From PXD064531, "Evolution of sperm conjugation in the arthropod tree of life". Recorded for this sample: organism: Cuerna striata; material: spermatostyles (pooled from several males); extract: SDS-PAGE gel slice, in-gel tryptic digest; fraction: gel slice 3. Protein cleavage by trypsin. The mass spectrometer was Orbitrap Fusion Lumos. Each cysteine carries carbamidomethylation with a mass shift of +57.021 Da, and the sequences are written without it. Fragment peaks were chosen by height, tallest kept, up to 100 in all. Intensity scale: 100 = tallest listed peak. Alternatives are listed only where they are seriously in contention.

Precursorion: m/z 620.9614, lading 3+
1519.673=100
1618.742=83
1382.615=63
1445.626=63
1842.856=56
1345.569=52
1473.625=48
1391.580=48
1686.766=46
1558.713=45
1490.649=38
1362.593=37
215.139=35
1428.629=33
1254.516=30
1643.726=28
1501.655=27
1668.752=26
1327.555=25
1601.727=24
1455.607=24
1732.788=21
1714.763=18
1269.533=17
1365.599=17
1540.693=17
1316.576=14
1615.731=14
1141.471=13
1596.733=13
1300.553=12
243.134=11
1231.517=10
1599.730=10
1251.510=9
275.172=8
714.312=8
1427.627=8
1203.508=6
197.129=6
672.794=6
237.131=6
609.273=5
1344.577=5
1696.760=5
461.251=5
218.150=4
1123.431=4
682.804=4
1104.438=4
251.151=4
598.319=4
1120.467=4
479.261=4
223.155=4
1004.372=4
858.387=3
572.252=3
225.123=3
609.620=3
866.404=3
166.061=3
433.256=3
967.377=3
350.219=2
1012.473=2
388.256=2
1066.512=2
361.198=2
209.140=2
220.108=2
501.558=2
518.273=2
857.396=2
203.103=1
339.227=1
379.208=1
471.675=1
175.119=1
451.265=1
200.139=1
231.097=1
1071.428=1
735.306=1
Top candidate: none found